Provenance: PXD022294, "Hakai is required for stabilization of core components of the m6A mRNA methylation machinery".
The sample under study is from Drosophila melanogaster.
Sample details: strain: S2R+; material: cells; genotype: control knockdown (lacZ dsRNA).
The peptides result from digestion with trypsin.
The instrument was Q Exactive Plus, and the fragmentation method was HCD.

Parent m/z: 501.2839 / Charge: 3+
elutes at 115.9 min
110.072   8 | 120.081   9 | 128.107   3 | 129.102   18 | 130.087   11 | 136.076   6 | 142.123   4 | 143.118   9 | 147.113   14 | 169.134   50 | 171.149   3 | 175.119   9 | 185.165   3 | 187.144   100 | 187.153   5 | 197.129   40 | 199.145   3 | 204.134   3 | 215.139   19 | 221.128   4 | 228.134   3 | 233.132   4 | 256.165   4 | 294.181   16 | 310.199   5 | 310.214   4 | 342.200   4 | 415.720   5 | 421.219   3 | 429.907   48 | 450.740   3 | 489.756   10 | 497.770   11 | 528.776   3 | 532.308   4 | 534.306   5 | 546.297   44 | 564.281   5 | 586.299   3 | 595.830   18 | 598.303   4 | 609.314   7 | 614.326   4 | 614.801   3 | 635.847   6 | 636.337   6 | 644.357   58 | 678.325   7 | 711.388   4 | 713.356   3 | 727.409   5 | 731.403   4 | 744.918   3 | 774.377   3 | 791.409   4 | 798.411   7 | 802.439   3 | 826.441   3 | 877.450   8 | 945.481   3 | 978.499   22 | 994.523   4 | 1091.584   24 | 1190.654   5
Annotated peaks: 147.113 -> y(1), 294.181 -> y(2), 877.450 -> y(7), 978.499 -> y(8), 489.756 -> y(8)^2, 1091.584 -> y(9), 546.297 -> y(9)^2, 1190.654 -> y(10), 595.830 -> y(10)^2, 644.357 -> y(11)^2, 429.907 -> y(11)^3, 215.139 -> b(2), 129.102 -> y(1)-18, 130.087 -> y(1)-17, 635.847 -> y(11)-17^2, 197.129 -> b(2)-18, 187.144 -> a(2), 310.214 -> internal-IPV, 120.081 -> immonium F
Best candidate: TIPVLTNSRPEFK
How sure: secure
Modifications: none
Molecular formula: C68H112N18O20
Error: -0.1 ppm
Intensity explained: 65%
Bonds covered: 7 of 12
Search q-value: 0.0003
Protein match: DNA-directed RNA polymerase I subunit RPA2 (Polr1B, P20028)
Position in protein: 10-22
Species: Drosophila melanogaster
Measured neutral mass: 1500.830 Da
Residues whose order the peaks leave open: T1-I2, N7-E11